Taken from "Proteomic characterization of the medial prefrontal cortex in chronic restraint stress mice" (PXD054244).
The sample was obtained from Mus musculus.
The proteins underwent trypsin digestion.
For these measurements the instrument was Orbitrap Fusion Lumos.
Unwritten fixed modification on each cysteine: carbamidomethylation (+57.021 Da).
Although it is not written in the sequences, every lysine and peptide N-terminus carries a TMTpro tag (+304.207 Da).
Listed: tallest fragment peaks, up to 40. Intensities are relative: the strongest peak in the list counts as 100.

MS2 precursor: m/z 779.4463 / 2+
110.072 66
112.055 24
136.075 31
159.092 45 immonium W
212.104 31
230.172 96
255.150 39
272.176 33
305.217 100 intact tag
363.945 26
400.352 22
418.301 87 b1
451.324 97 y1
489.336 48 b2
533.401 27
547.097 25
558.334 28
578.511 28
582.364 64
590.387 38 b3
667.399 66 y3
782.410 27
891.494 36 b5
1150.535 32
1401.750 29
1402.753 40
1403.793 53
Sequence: LATWDSEK
How sure: 99%
Theoretical neutral mass: 1556.8696 Da; Backbone bonds with an ion: 5 of 7; Source protein: Glutamate receptor ionotropic, delta-1 (Grid1, Q61627); Precursor neutral mass: 1556.878 Da